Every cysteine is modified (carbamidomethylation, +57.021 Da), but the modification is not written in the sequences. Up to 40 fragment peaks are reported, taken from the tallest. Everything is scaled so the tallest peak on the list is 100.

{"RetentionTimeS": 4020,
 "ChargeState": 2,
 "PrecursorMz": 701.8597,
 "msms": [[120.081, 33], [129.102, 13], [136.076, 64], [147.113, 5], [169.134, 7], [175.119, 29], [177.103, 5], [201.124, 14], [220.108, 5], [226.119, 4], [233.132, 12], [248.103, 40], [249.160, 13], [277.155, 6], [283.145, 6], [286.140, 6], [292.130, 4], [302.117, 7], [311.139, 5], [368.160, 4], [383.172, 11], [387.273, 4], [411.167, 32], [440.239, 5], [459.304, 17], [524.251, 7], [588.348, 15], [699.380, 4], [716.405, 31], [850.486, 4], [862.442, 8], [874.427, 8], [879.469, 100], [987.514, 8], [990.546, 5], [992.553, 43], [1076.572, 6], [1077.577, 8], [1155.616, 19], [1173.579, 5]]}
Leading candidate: [Carbamyl]-GFYIYQEGVKR [very strong, 99%]
Chemical formula: C65H95N17O18
Calculated mass: 1401.7041 Da
Precursor error: +0.5 ppm
Matched intensity: 81%
Bonds covered: 7 of 10
Protein match: Trifunctional enzyme subunit alpha, mitochondrial (HADHA, P40939)
Location: 635-645
Protein's organism: Homo sapiens
Measured neutral mass: 1401.705 Da
What each peak is: y1 at 175.119; y4 at 459.304; y5 at 588.348; y6 at 716.405; y7 at 879.469; y7^2 at 440.239; y8 at 992.553; y9 at 1155.616; b2 at 248.103; b3 at 411.167; b4 at 524.251; y6-NH3 at 699.380; y7-NH3 at 862.442; a2 at 220.108; a3 at 383.172; internal-YI-CO at 249.160; internal-YI at 277.155; internal-FY-CO at 283.145; internal-EGV at 286.140; internal-YQ at 292.130; internal-FY at 311.139; imm F at 120.081; imm Y at 136.076

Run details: organism=Homo sapiens. Recorded for this sample: clinical group: histologically normal; time: fetal; material: heart; extract: basic reversed-phase peptide fractionation; method: basic reversed-phase fractionation, LTQ Orbitrap Elite; fraction: 02. Digest: trypsin. Fragmentation | HCD.